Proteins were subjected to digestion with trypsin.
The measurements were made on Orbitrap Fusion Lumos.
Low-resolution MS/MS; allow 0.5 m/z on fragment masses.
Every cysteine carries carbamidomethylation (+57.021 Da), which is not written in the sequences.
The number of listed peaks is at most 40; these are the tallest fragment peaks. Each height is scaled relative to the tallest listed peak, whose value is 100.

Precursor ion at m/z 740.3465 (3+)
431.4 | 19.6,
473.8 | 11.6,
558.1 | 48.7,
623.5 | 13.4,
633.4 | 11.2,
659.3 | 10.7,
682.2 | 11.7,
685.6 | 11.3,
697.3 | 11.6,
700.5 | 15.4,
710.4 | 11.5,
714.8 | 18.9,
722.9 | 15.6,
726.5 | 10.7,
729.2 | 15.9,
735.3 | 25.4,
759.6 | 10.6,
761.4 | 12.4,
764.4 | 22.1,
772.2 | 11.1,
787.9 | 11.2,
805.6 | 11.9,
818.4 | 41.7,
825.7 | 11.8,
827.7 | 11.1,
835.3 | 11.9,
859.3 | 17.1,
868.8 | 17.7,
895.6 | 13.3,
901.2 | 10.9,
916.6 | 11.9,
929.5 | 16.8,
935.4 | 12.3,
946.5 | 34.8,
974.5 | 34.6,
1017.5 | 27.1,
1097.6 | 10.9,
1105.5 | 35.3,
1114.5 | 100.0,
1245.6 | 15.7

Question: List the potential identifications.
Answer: CSVCKEPIMPAQGQEETVR
Match confidence: confident

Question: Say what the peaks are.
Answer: y5 633.4, y6 761.4, y7 818.4, y8 946.5, y8(2+) 473.8, y9 1017.5, y10 1114.5, y10(2+) 558.1, y11 1245.6, y11(2+) 623.5, b6 764.4, b7(2+) 431.4, b8 974.5, b9 1105.5

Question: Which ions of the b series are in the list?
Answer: b6, b7, b8 and b9.

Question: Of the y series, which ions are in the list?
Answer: y5, y6, y7, y8, y9, y10 and y11.

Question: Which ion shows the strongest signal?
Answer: The annotation at m/z 1114.5 is y10, which stands for the last 10 residues (PAQGQEETVR), charge 1+.

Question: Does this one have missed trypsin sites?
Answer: Number missed: 1, directly after K5.